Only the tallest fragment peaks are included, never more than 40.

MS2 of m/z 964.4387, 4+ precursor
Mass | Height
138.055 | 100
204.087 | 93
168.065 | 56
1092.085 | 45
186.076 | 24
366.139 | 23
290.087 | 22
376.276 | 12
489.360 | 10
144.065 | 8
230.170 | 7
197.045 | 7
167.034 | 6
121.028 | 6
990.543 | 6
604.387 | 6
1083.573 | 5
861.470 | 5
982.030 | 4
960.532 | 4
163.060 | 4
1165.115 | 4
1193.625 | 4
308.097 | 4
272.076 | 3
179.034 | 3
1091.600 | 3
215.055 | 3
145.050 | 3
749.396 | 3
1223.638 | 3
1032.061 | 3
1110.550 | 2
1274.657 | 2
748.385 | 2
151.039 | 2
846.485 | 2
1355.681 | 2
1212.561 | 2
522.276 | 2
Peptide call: (+229.16)-YEN(+1872.65)LSAINNQDIK(+229.16) as its M+2 isotope
Probability: 90%
Other possibilities: n/a
Mods: a TMT 6/10/11-plex tag on the N-terminus, an N-glycan of composition HexNAc3Hex5Fuc1NeuGc1 on N3 and a TMT 6/10/11-plex tag on K13
Theoretical neutral mass: 3851.7234 Da
Bond coverage: 7 of 12
Precursor neutral mass: 3853.726 Da (M+2 peak)
Stretches of unproven order: Y1-E2, N3-L4, S5-I7, N9-Q10
Explained peaks: ox HexNAc fragment at 138.055; ox HexNAc at 204.087; ox HexNAc-2H2O at 168.065; Y1(2+) at 1092.085; ox HexNAc-H2O at 186.076; ox HexHexNAc at 366.139; ox NeuGc-H2O at 290.087; y1 at 376.276; y2 at 489.360; ox HexNAc fragment at 144.065; whole tag at 230.170; Y0(2+) at 990.543; y3 at 604.387; y6 at 960.532; Y1+Fuc(2+) at 1165.115; Y2(2+) at 1193.625; ox NeuGc at 308.097; b4 at 749.396; Y3(2+) at 1274.657; y5 at 846.485; Y4(2+) at 1355.681; b2 at 522.276

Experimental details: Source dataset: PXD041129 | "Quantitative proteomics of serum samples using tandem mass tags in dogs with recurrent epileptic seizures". The material is from Canis lupus. Conditions of this sample: material: serum. The digest was prepared with trypsin. The instrument was Q Exactive.